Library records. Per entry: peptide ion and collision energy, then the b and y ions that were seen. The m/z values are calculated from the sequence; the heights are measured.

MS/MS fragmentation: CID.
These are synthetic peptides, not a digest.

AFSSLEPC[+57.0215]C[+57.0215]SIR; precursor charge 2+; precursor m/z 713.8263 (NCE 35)
219.11 ... 1 = b2 / 288.20 ... 2 = y2 / 306.14 ... 1 = b3 / 375.24 ... 4 = y3 / 393.18 ... 1 = b4 /
396.68 ... 1 = y6²⁺ / 461.20 ... 2 = y7²⁺ / 506.26 ... 7 = b5 / 517.74 ... 1 = y8²⁺ / 535.27 ... 2 = y4 /
561.26 ... 1 = y9²⁺ / 604.77 ... 13 = y10²⁺ / 635.30 ... 32 = b6 / 678.31 ... 1 = y11²⁺ / 732.36 ... 1 = b7 /
792.35 ... 100 = y6 / 892.39 ... 1 = b8 / 921.39 ... 39 = y7 / 1034.48 ... 6 = y8 / 1052.42 ... 1 = b9 /
1121.51 ... 4 = y9 / 1139.45 ... 1 = b10 / 1208.54 ... 3 = y10 / 1252.53 ... 2 = b11

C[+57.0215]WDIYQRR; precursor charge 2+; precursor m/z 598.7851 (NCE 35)
175.12 ... 6 = y1 / 331.22 ... 2 = y2 / 347.12 ... 8 = b2 / 368.22 ... 100 = y5²⁺ / 425.73 ... 16 = y6²⁺ /
459.28 ... 3 = y3 / 462.14 ... 28 = b3 / 518.77 ... 7 = y7²⁺ / 575.23 ... 7 = b4 / 622.34 ... 3 = y4 /
735.43 ... 10 = y5 / 738.29 ... 2 = b5 / 850.45 ... 4 = y6 / 866.35 ... 1 = b6 / 1022.45 ... 12 = b7 /
1036.53 ... 1 = y7

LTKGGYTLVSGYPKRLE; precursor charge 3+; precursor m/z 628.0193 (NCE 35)
209.13 ... 1 = y3²⁺ / 215.14 ... 1 = b2 / 229.14 ... 1 = b5²⁺ / 261.14 ... 1 = y2 / 273.17 ... 1 = y4²⁺ /
321.70 ... 5 = y5²⁺ / 343.23 ... 1 = b3 / 361.20 ... 1 = b7²⁺ / 400.26 ... 1 = b4 / 403.23 ... 3 = y6²⁺ /
417.25 ... 2 = y3 / 417.74 ... 1 = b8²⁺ / 431.74 ... 2 = y7²⁺ / 457.28 ... 1 = b5 / 467.27 ... 1 = b9²⁺ /
475.26 ... 5 = y8²⁺ / 510.79 ... 1 = b10²⁺ / 524.79 ... 2 = y9²⁺ / 539.30 ... 1 = b11²⁺ / 545.34 ... 3 = y4 /
581.33 ... 3 = y10²⁺ / 620.34 ... 1 = b6 / 620.83 ... 1 = b12²⁺ / 631.86 ... 1 = y11²⁺ / 642.39 ... 17 = y5 /
669.36 ... 1 = b13²⁺ / 713.39 ... 4 = y12²⁺ / 721.39 ... 3 = b7 / 733.41 ... 1 = b14²⁺ / 741.90 ... 13 = y13²⁺ /
770.41 ... 100 = y14²⁺ / 805.46 ... 2 = y6 / 811.46 ... 2 = b15²⁺ / 834.46 ... 46 = y15²⁺ / 834.47 ... 46 = b8 /
862.48 ... 5 = y7 / 868.00 ... 4 = b16²⁺ / 884.98 ... 6 = y16²⁺ / 933.54 ... 2 = b9 / 949.51 ... 11 = y8 /
1020.57 ... 1 = b10 / 1048.58 ... 3 = y9 / 1077.59 ... 1 = b11 / 1161.66 ... 1 = y10 / 1240.66 ... 1 = b12 /
1262.71 ... 1 = y11 / 1425.77 ... 1 = y12 / 1482.80 ... 1 = y13 / 1539.82 ... 1 = y14

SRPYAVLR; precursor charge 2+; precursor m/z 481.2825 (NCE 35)
175.12 ... 13 = y1 / 244.14 ... 20 = b2 / 288.15 ... 2 = b5²⁺ / 288.20 ... 2 = y2 / 311.19 ... 1 = y5²⁺ /
337.68 ... 1 = b6²⁺ / 341.19 ... 1 = b3 / 359.72 ... 18 = y6²⁺ / 387.27 ... 3 = y3 / 394.23 ... 2 = b7²⁺ /
437.77 ... 4 = y7²⁺ / 458.31 ... 11 = y4 / 504.26 ... 1 = b4 / 575.29 ... 6 = b5 / 621.37 ... 5 = y5 /
674.36 ... 21 = b6 / 718.42 ... 100 = y6 / 787.45 ... 26 = b7 / 874.53 ... 1 = y7

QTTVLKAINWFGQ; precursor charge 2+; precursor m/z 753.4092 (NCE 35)
230.11 ... 2 = b2 / 331.16 ... 1 = b3 / 336.21 ... 1 = b6²⁺ / 351.17 ... 28 = y3 / 428.27 ... 1 = b8²⁺ /
430.23 ... 6 = b4 / 482.26 ... 1 = y8²⁺ / 485.29 ... 1 = b9²⁺ / 537.25 ... 32 = y4 / 543.31 ... 13 = b5 /
578.33 ... 7 = b10²⁺ / 588.33 ... 2 = y10²⁺ / 638.86 ... 2 = y11²⁺ / 651.29 ... 100 = y5 / 671.41 ... 10 = b6 /
680.37 ... 19 = b12²⁺ / 689.38 ... 8 = y12²⁺ / 742.45 ... 5 = b7 / 764.37 ... 6 = y6 / 835.41 ... 16 = y7 /
855.53 ... 100 = b8 / 963.50 ... 32 = y8 / 969.57 ... 34 = b9 / 1076.59 ... 28 = y9 / 1155.65 ... 40 = b10 /
1175.66 ... 6 = y10 / 1276.70 ... 12 = y11 / 1302.72 ... 25 = b11 / 1359.74 ... 13 = b12 / 1377.75 ... 1 = y12

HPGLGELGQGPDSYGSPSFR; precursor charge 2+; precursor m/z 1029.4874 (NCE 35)
292.14 ... 1 = b3 / 322.19 ... 1 = y2 / 405.22 ... 1 = b4 / 409.22 ... 1 = y3 / 462.25 ... 1 = b5 /
506.27 ... 5 = y4 / 522.27 ... 1 = b11²⁺ / 585.26 ... 1 = y11²⁺ / 591.29 ... 1 = b6 / 593.30 ... 2 = y5 /
623.30 ... 1 = b13²⁺ / 649.29 ... 1 = y12²⁺ / 650.33 ... 3 = y6 / 677.80 ... 1 = y13²⁺ / 704.37 ... 2 = b7 /
733.34 ... 1 = b15²⁺ / 734.35 ... 1 = y14²⁺ / 761.39 ... 1 = b8 / 813.39 ... 2 = y7 / 825.38 ... 1 = b17²⁺ /
827.38 ... 1 = y16²⁺ / 883.92 ... 2 = y17²⁺ / 889.45 ... 2 = b9 / 900.42 ... 28 = y8 / 912.43 ... 21 = y18²⁺ /
942.43 ... 1 = b19²⁺ / 946.47 ... 1 = b10 / 960.96 ... 100 = y19²⁺ / 1015.45 ... 1 = y9 / 1043.53 ... 1 = b11 /
1112.50 ... 4 = y10 / 1158.55 ... 6 = b12 / 1169.52 ... 9 = y11 / 1245.59 ... 1 = b13 / 1297.58 ... 1 = y12 /
1354.60 ... 8 = y13 / 1408.65 ... 1 = b14 / 1465.67 ... 1 = b15 / 1467.69 ... 4 = y14 / 1552.70 ... 1 = b16 /
1596.73 ... 1 = y15 / 1649.76 ... 1 = b17 / 1653.75 ... 2 = y16 / 1736.79 ... 1 = b18 / 1766.83 ... 6 = y17 /
1823.86 ... 27 = y18 / 1883.86 ... 1 = b19 / 1920.91 ... 1 = y19

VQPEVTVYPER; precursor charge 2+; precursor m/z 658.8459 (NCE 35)
228.13 ... 13 = b2 / 304.16 ... 1 = y2 / 325.19 ... 1 = b3 / 332.18 ... 1 = y5²⁺ / 401.21 ... 6 = y3 /
432.23 ... 1 = y7²⁺ / 454.23 ... 1 = b4 / 545.28 ... 100 = y9²⁺ / 553.30 ... 4 = b5 / 564.28 ... 15 = y4 /
609.31 ... 1 = y10²⁺ / 663.35 ... 2 = y5 / 753.41 ... 10 = b7 / 764.39 ... 9 = y6 / 863.46 ... 3 = y7 /
916.48 ... 5 = b8 / 992.50 ... 1 = y8 / 1013.53 ... 1 = b9 / 1089.56 ... 86 = y9 / 1142.57 ... 1 = b10 /
1217.62 ... 1 = y10

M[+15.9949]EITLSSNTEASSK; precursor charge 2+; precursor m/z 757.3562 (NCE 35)
234.14 ... 2 = y2 / 277.09 ... 11 = b2 / 321.18 ... 5 = y3 / 368.68 ... 4 = y7²⁺ / 390.17 ... 36 = b3 /
392.21 ... 9 = y4 / 412.19 ... 1 = y8²⁺ / 491.22 ... 16 = b4 / 512.25 ... 1 = y10²⁺ / 521.26 ... 6 = y5 /
604.30 ... 15 = b5 / 619.32 ... 2 = y12²⁺ / 622.30 ... 8 = y6 / 683.84 ... 1 = y13²⁺ / 691.33 ... 11 = b6 /
736.35 ... 17 = y7 / 778.37 ... 1 = b7 / 823.38 ... 40 = y8 / 892.41 ... 8 = b8 / 910.41 ... 100 = y9 /
993.46 ... 5 = b9 / 1023.50 ... 36 = y10 / 1122.50 ... 5 = b10 / 1124.54 ... 91 = y11 / 1193.54 ... 6 = b11 /
1237.63 ... 22 = y12 / 1280.57 ... 4 = b12 / 1366.67 ... 1 = y13 / 1367.60 ... 2 = b13

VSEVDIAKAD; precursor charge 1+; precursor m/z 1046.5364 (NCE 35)
316.15 ... 1 = b3 / 333.18 ... 5 = y3 / 404.21 ... 10 = y4 / 415.22 ... 1 = b4 / 517.30 ... 11 = y5 /
530.25 ... 8 = b5 / 632.33 ... 8 = y6 / 643.33 ... 12 = b6 / 714.37 ... 29 = b7 / 731.39 ... 7 = y7 /
842.46 ... 10 = b8 / 860.44 ... 3 = y8 / 913.50 ... 100 = b9 / 947.47 ... 2 = y9

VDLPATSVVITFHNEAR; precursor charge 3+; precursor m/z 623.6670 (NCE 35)
175.12 ... 1 = y1 / 188.10 ... 1 = y3²⁺ / 215.10 ... 3 = b2 / 245.12 ... 1 = y4²⁺ / 246.16 ... 1 = y2 /
313.65 ... 1 = y5²⁺ / 328.19 ... 6 = b3 / 375.20 ... 1 = y3 / 387.19 ... 1 = y6²⁺ / 425.24 ... 1 = b4 /
437.71 ... 1 = y7²⁺ / 489.24 ... 1 = y4 / 494.25 ... 1 = y8²⁺ / 496.28 ... 1 = b5 / 543.79 ... 1 = y9²⁺ /
593.32 ... 2 = y10²⁺ / 597.32 ... 1 = b6 / 626.30 ... 1 = y5 / 636.84 ... 3 = y11²⁺ / 684.36 ... 1 = b7 /
687.36 ... 4 = y12²⁺ / 722.88 ... 14 = y13²⁺ / 771.41 ... 100 = y14²⁺ / 773.37 ... 1 = y6 / 783.42 ... 1 = b8 /
812.42 ... 1 = b15²⁺ / 827.95 ... 24 = y15²⁺ / 847.94 ... 1 = b16²⁺ / 874.42 ... 1 = y7 / 882.49 ... 1 = b9 /
885.46 ... 7 = y16²⁺ / 987.50 ... 1 = y8 / 995.58 ... 1 = b10 / 1086.57 ... 1 = y9 / 1096.62 ... 1 = b11 /
1185.64 ... 1 = y10 / 1272.67 ... 1 = y11

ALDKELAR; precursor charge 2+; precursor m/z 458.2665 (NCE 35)
175.12 ... 12 = y1 / 185.13 ... 18 = b2 / 246.16 ... 10 = y2 / 279.15 ... 1 = b5²⁺ / 300.16 ... 21 = b3 /
308.69 ... 29 = y5²⁺ / 335.69 ... 1 = b6²⁺ / 359.24 ... 40 = y3 / 366.21 ... 87 = y6²⁺ / 371.21 ... 1 = b7²⁺ /
422.75 ... 43 = y7²⁺ / 428.25 ... 9 = b4 / 488.28 ... 89 = y4 / 557.29 ... 12 = b5 / 616.38 ... 49 = y5 /
670.38 ... 5 = b6 / 731.40 ... 100 = y6 / 741.41 ... 9 = b7 / 844.49 ... 1 = y7

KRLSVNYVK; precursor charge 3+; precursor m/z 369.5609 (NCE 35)
143.11 ... 1 = b2²⁺ / 147.11 ... 25 = y1 / 199.65 ... 1 = b3²⁺ / 205.13 ... 4 = y3²⁺ / 243.16 ... 1 = b4²⁺ /
246.18 ... 15 = y2 / 262.15 ... 15 = y4²⁺ / 285.20 ... 2 = b2 / 292.70 ... 5 = b5²⁺ / 311.68 ... 6 = y5²⁺ /
349.72 ... 4 = b6²⁺ / 355.20 ... 2 = y6²⁺ / 398.29 ... 1 = b3 / 409.24 ... 62 = y3 / 411.74 ... 4 = y7²⁺ /
431.25 ... 10 = b7²⁺ / 480.78 ... 17 = b8²⁺ / 485.32 ... 2 = b4 / 489.79 ... 41 = y8²⁺ / 523.29 ... 100 = y4 /
584.39 ... 3 = b5 / 622.36 ... 9 = y5 / 698.43 ... 2 = b6 / 709.39 ... 2 = y6 / 822.47 ... 2 = y7 /
861.49 ... 1 = b7